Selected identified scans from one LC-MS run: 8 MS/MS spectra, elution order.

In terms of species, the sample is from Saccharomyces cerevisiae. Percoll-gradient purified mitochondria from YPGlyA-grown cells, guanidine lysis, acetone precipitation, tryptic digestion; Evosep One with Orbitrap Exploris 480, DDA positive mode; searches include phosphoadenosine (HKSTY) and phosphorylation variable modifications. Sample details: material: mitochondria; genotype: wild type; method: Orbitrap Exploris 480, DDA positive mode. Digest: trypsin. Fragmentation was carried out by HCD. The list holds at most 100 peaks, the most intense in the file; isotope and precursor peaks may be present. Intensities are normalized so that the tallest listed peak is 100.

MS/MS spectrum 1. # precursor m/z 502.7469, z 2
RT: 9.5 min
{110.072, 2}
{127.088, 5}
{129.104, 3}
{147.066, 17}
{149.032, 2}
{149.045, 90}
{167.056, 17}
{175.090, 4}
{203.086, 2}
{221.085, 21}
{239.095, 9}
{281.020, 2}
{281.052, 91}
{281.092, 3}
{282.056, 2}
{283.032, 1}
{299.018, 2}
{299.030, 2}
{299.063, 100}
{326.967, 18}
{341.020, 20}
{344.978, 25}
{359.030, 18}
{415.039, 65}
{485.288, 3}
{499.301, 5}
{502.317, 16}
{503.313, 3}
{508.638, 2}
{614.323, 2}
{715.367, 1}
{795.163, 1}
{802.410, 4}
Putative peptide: AMSTDGPVAR
Estimated confidence: 90%
Calculated mass: 1003.4757 Da
Precursor error: +3.5 ppm
Explained intensity: 3%
Peak annotations:
a2	175.09
b2	203.09
y5	499.30
y6	614.32
y7	715.37
y8	802.41

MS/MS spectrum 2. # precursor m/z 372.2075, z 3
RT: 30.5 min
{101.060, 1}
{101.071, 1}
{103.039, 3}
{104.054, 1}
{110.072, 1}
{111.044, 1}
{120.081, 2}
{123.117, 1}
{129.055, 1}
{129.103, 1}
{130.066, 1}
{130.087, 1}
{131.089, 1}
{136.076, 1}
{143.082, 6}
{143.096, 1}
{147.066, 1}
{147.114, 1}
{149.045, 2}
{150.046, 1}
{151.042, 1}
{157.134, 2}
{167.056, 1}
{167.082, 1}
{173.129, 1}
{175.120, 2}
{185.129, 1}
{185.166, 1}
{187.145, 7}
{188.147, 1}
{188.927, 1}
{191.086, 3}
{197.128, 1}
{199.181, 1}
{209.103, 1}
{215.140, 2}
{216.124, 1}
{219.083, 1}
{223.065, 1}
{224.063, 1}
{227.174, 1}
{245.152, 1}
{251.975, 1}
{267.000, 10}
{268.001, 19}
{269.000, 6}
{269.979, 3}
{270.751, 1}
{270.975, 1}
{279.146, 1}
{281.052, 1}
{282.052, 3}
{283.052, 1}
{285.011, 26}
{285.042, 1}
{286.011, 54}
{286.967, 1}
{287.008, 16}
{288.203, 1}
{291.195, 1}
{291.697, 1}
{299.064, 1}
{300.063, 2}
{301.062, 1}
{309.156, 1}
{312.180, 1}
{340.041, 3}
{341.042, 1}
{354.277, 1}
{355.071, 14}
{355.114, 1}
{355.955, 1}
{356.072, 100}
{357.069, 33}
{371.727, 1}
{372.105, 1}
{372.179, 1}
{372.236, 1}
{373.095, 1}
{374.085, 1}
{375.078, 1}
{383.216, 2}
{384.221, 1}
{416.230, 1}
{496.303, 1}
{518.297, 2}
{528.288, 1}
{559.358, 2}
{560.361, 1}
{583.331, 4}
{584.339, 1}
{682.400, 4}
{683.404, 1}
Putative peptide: SMTIVSIAHR
Estimated confidence: 90%
Calculated mass: 1113.5965 Da
Precursor error: +3.8 ppm
Explained intensity: 5%
Peak annotations:
imm(M)	104.05
imm(H)	110.07
y1	175.12
a2	191.09
b2	219.08
y2	312.18
y3	383.22
y3 iso1	384.22
y4	496.30
y5	583.33
y5 iso1	584.34
y6	682.40
y6 iso1	683.40

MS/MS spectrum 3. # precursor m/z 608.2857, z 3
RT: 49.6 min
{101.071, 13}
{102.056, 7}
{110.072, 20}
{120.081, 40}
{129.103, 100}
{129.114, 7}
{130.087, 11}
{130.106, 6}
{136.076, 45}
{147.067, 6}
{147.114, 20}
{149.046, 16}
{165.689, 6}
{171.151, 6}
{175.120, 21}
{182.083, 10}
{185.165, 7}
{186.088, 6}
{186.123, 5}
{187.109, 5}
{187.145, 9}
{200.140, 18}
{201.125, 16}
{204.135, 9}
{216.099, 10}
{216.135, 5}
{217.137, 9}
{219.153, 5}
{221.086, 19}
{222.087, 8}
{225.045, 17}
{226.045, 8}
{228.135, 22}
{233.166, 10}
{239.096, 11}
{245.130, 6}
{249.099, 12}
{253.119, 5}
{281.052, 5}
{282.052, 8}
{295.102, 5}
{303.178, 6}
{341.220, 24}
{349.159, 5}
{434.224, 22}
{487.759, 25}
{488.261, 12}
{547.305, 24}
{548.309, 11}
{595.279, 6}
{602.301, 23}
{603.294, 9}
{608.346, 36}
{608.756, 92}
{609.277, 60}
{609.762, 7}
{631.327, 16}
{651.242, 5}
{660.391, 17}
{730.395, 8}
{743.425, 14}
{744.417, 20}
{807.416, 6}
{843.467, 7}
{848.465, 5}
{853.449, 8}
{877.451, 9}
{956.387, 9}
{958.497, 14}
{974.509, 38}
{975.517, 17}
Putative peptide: QHWESYGQM[Oxidation]LLMQR
Estimated confidence: 90%
Calculated mass: 1821.8291 Da
Precursor error: +3.4 ppm
Explained intensity: 20%
Peak annotations:
a1	101.07
imm(E)	102.06
imm(H)	110.07
imm(R)	129.11
imm(Y)	136.08
y1	175.12
b2-17	249.10
y2	303.18
y3	434.22
y4	547.31
y4 iso1	548.31
y5	660.39
y6-64	743.43
y6	807.42

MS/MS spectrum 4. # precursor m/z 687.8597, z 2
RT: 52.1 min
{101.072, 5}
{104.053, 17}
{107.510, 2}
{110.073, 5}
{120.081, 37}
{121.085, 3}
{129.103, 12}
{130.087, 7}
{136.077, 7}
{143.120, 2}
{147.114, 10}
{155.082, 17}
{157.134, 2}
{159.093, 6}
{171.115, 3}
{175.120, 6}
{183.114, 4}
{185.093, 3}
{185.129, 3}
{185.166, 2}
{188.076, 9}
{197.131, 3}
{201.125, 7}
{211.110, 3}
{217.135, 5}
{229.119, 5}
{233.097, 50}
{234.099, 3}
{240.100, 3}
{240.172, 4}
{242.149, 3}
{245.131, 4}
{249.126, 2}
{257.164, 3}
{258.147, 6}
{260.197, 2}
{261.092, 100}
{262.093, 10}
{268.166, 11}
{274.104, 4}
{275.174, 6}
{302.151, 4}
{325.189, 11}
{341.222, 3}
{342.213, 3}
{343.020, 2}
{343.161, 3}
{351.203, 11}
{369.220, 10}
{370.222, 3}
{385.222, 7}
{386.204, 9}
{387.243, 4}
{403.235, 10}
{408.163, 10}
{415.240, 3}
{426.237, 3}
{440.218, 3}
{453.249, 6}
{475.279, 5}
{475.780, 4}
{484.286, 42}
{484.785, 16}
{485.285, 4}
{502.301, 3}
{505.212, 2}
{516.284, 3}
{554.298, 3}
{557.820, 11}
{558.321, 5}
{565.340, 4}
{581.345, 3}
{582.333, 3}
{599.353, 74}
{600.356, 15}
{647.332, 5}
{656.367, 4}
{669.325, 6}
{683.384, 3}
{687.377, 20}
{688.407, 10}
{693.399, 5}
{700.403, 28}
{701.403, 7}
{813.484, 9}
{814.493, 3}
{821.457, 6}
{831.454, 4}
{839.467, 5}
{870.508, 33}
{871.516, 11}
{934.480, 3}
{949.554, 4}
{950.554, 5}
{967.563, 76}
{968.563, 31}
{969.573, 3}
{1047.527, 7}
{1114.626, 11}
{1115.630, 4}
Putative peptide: MEFPGLTPVQQK
Estimated confidence: 99%
Calculated mass: 1373.7013 Da
Precursor error: +2.6 ppm
Explained intensity: 78%
Peak annotations:
imm(Q)	101.07
imm(M)	104.05
imm(F)	120.08
imm(F) iso1	121.09
y1-18	129.10
y1-17	130.09
int. GL-28	143.12
y1	147.11
int. PG	155.08
int. GL	171.12
int. PV	197.13
int. FP-28	217.14
a2	233.10
a2 iso1	234.10
int. FP	245.13
y2-18	257.16
y2-17	258.15
b2	261.09
b2 iso1	262.09
int. PGL	268.17
y2	275.17
int. FPG	302.15
int. PVQ	325.19
y3-18	385.22
y3-17	386.20
y3	403.24
b3	408.16
int. TPVQ	426.24
int. PVQQ	453.25
y9-18^2+	475.28
y9-18^2+ iso1	475.78
y9^2+	484.29
y9^2+ iso1	484.79
y9^2+ iso2	485.29
y4	502.30
b4	505.21
y10^2+	557.82
y10^2+ iso1	558.32
int. PGLTPV	565.34
y5-17	582.33
y5	599.35
y5 iso1	600.36
y6	700.40
y6 iso1	701.40
y7	813.48
y7 iso1	814.49
y8	870.51
y8 iso1	871.52
y9-18	949.55
y9	967.56
y9 iso1	968.56
y9 iso2	969.57
y10	1114.63
y10 iso1	1115.63

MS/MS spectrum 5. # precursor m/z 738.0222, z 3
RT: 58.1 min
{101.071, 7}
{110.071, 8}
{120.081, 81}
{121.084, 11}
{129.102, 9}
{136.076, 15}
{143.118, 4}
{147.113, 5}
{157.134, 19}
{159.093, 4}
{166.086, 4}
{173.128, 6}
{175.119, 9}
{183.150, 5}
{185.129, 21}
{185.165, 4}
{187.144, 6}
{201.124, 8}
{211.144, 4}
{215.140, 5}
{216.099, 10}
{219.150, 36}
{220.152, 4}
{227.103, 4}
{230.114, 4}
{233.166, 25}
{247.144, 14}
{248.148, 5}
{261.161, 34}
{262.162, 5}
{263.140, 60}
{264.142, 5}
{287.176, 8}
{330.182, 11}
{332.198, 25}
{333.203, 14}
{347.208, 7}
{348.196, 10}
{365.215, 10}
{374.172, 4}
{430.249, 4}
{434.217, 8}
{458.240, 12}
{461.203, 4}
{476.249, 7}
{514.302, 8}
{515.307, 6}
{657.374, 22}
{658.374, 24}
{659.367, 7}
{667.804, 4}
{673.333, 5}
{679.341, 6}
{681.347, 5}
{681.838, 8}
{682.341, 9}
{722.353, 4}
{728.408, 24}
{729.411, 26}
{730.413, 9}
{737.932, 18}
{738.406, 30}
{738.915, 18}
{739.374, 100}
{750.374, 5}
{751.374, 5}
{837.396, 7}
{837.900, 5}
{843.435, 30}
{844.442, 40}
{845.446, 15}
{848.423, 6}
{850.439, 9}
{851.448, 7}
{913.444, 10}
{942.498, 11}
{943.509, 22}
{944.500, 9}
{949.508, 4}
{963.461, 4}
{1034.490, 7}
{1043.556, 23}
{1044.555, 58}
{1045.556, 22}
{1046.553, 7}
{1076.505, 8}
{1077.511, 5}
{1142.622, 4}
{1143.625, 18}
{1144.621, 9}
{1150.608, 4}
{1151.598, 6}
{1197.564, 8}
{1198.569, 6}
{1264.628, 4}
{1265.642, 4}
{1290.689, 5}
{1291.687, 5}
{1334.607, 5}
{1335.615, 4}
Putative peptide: FVEYPELHYADVTVDAGMR
Estimated confidence: 99%
Calculated mass: 2211.0307 Da
Precursor error: +6.4 ppm
Explained intensity: 20%
Peak annotations:
imm(H)	110.07
imm(F)	120.08
imm(F) iso1	121.08
imm(Y)	136.08
y1	175.12
a2	219.15
a2 iso1	220.15
b2	247.14
b2 iso1	248.15
a3	348.20
y4	434.22
y12^2+	667.80
y15^2+	837.40
y15^2+ iso1	837.90
y8	848.42
y9	963.46
y10	1034.49
y11	1197.56
y11 iso1	1198.57
y12	1334.61
y12 iso1	1335.62

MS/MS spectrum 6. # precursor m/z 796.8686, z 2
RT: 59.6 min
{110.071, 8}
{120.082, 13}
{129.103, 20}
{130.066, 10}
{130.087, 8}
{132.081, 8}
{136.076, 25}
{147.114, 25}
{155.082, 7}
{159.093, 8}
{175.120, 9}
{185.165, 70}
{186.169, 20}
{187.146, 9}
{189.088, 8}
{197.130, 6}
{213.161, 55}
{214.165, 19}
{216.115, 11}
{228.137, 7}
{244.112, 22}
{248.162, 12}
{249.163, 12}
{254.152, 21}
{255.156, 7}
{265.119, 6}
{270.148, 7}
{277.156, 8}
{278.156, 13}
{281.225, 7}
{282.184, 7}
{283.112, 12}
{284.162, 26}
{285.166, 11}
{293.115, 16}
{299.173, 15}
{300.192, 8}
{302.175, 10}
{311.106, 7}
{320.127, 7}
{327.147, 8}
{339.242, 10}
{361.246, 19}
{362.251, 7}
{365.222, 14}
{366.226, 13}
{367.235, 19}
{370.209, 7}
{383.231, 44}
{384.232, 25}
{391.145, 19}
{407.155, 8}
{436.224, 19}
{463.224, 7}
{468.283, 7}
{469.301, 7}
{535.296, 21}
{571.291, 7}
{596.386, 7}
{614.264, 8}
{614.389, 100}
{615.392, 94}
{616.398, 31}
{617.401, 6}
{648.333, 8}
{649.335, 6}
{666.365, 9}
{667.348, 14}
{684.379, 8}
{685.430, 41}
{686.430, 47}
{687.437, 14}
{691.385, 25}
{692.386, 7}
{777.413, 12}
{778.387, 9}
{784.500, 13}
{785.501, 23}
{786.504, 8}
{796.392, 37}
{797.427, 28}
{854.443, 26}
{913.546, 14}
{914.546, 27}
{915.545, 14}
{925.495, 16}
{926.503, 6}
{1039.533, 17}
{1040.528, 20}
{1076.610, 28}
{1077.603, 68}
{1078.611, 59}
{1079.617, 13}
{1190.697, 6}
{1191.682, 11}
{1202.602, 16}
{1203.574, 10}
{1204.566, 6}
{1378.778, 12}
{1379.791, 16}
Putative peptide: GWM[Oxidation]YNAYGVVASMK
Estimated confidence: 99%
Calculated mass: 1591.7163 Da
Precursor error: +4.0 ppm
Explained intensity: 19%
Peak annotations:
y1-18	129.10
y1-17	130.09
imm(Y)	136.08
y1	147.11
imm(W)	159.09
a2	216.12
b2	244.11
y2	278.16
b3-64	327.15
b3	391.15
y4	436.22
y5	535.30
y7	691.39
y7 iso1	692.39
y8	854.44
y9	925.50
y9 iso1	926.50
y10	1039.53
y10 iso1	1040.53
y11	1202.60

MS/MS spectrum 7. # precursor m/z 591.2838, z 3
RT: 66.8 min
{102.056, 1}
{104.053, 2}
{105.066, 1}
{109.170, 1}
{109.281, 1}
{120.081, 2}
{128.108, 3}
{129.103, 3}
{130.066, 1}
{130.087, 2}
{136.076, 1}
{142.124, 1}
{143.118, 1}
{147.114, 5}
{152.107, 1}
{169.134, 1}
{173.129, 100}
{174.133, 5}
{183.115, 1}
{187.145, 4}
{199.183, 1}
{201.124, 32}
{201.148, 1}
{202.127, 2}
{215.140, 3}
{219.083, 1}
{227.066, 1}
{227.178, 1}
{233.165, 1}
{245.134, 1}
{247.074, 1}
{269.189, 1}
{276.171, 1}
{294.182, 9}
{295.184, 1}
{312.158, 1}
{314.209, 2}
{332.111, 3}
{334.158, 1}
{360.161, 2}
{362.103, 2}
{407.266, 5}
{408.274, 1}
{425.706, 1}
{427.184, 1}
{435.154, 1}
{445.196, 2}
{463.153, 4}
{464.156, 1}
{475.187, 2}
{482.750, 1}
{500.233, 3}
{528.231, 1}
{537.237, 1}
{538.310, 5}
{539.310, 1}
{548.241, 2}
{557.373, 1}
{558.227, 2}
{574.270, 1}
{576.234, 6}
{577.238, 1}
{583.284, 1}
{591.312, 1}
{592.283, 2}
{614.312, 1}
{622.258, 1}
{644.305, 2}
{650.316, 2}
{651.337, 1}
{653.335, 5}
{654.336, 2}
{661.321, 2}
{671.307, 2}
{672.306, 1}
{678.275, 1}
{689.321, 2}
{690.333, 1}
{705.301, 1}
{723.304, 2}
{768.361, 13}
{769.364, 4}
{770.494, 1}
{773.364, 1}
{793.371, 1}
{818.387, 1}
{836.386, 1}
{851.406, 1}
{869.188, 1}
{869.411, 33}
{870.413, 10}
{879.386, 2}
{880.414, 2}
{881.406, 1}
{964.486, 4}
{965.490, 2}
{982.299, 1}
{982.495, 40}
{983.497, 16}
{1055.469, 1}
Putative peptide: VTSMATAMVTELGMSDK
Estimated confidence: 90%
Calculated mass: 1770.8202 Da
Precursor error: +5.3 ppm
Explained intensity: 39%
Peak annotations:
imm(E)	102.06
imm(M)	104.05
y1-18	129.10
y1-17	130.09
y1	147.11
a2	173.13
a2 iso1	174.13
b2-18	183.12
b2	201.12
b2 iso1	202.13
int. SM	219.08
y5	537.24
b7-18	644.31
y6	650.32
y8	880.41

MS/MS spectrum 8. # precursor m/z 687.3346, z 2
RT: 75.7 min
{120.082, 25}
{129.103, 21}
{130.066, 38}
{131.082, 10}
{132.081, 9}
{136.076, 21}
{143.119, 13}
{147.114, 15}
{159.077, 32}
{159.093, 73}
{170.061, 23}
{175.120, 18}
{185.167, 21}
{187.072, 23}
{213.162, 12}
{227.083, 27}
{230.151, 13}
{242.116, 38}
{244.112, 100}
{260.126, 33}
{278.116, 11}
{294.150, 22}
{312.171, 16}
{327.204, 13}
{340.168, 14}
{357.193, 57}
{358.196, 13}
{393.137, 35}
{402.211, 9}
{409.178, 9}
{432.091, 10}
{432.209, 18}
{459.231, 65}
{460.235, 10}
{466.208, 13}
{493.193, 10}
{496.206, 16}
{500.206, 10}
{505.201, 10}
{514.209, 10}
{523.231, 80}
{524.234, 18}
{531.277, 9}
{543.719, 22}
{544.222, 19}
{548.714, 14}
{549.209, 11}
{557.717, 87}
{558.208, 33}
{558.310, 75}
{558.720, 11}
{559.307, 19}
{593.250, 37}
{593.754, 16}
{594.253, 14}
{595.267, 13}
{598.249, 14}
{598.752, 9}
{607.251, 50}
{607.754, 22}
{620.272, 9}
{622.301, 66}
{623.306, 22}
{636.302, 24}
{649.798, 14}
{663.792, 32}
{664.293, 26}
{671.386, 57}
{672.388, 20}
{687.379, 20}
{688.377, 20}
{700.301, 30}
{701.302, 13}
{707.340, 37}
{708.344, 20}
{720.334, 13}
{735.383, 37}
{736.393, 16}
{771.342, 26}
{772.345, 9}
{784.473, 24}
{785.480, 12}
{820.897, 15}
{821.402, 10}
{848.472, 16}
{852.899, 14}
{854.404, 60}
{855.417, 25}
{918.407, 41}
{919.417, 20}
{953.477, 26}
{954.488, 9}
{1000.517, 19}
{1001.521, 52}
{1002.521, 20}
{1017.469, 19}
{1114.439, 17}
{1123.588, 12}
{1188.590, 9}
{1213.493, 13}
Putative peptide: WGLVFAGFSDM[Oxidation]K
Estimated confidence: 99%
Calculated mass: 1372.6486 Da
Precursor error: +4.4 ppm
Explained intensity: 30%
Peak annotations:
imm(F)	120.08
y1-18	129.10
y1	147.11
imm(W)	159.09
y2-64	230.15
b2	244.11
y2	294.15
b3	357.19
b3 iso1	358.20
y3	409.18
y4-64	432.21
y4	496.21
y6-64	636.30
y6	700.30
y6 iso1	701.30
y7-64	707.34
y7-64 iso1	708.34
y7	771.34
y7 iso1	772.35
y8-64	854.40
y8	918.41
y8 iso1	919.42
y9-64	953.48
y9-64 iso1	954.49
y9	1017.47
y11-64	1123.59